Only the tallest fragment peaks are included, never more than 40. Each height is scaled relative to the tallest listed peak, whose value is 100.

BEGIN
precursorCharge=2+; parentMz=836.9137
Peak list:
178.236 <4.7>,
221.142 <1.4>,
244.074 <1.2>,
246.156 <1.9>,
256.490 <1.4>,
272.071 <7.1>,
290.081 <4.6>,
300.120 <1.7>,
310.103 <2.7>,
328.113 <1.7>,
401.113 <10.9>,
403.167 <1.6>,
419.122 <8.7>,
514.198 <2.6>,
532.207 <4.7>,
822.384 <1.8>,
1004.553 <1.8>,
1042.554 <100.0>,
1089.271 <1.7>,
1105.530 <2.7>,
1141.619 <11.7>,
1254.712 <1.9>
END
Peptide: EC(cam)ELVPLSAGELEAR 0.90
Modifications: carbamidomethylation on C2
Elemental formula: C70H117N19O26S
Calculated mass: 1671.8138 Da
Precursor mass error: -0.6 ppm
Explained intensity: 87%
Bond coverage: 5 of 14
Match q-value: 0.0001
From protein: Nuclear pore protein (LOC113493212, A0A7E5VEY7)
Species: Trichoplusia ni
Precursor neutral mass: 1671.813 Da
Residues whose order the peaks leave open: E1-C2, P6-E13, A14-R15
Fragment ions:
  1042.55 y10
  1141.62 y11
  401.11 b3-H2O
  419.12 b3
  272.07 b2-H2O
  532.21 b4
  290.08 b2
  514.20 b4-H2O
  1254.71 y12
  246.16 y2
  403.17 internal-C(cam)EL

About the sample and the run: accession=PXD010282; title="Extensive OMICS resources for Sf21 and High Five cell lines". Organisms in this study: Spodoptera frugiperda and Trichoplusia ni. Recorded for this sample: strain: High Five; material: cells; extract: tryptic peptides, high pH reversed-phase prefractionated; method: MaxQuant Andromeda peak list, HCD FTMS. Protein cleavage by trypsin. Charge deconvolution was applied to those fragments whose charge was readable.